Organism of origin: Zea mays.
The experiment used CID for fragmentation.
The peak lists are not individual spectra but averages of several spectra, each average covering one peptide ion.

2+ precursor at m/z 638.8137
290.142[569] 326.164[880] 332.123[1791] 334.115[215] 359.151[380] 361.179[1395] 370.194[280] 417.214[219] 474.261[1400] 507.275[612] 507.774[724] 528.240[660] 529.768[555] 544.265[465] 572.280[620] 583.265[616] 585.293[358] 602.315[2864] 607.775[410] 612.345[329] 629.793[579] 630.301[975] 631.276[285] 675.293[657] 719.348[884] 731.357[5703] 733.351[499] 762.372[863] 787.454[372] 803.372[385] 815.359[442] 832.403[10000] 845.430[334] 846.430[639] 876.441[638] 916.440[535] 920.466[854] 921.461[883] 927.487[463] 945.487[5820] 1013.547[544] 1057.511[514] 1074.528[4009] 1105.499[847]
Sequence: AMELTEQIADR, probability 99%
Formula: C52H89N15O20S | Calculated monoisotopic mass: 1275.6129 Da | Stretches of unproven order: A1-M2, D10-R11
Ions assigned:
- y7, 832.403
- y8, 945.487
- y6, 731.357
- y9, 1074.528
- y5, 602.315
- b3, 332.123
- y4, 474.261
- y3, 361.179
- b5-H2O, 528.240
- b6, 675.293
- p-H2O 2+, 629.793
- y2, 290.142
- b8, 916.440
- y9-NH3, 1057.511
- internal TEQ, 359.151
- y5-NH3, 585.293